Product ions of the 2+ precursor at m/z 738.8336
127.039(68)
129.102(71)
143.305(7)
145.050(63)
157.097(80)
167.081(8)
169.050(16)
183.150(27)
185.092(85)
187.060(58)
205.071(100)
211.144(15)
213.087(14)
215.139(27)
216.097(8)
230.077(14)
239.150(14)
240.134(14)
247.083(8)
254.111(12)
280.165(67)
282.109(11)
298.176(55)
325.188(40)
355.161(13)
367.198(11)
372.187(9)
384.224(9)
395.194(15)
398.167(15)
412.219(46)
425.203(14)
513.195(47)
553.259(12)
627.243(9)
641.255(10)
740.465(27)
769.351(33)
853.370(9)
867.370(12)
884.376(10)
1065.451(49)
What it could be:
1) SPLNPDANDQKDY	0.99
PTMs: none
Elemental formula: C62H93N17O25
Calculated mass: 1475.6529 Da
Precursor error: -0.1 ppm
Bonds covered: 6 of 12
Source protein: Extracellular protein, putative (AFUA_6G10930, Q4WM72)
Protein positions: 29-41
Measured neutral mass: 1475.653 Da
Termini: one end was not made by the enzyme
Order not fixed by the main ion series: S1-P2, P5-D6, A7-D9, K11-Y13
Assignments: 157.097 a2, 167.081 b2-H2O, 185.092 b2, 280.165 b3-H2O, 298.176 b3, 325.188 internal-PLN, 372.187 internal-DQK, 384.224 a4, 395.194 b4-NH3, 398.167 internal-NPDA, 412.219 b4, 425.203 y3, 513.195 internal-PDAND, 553.259 y4, 641.255 internal-PDANDQ, 853.370 y7, 1065.451 y9

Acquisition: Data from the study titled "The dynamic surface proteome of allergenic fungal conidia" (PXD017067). Experimental condition: material: resting conidia. Enzyme: trypsin. Measured on Q Exactive.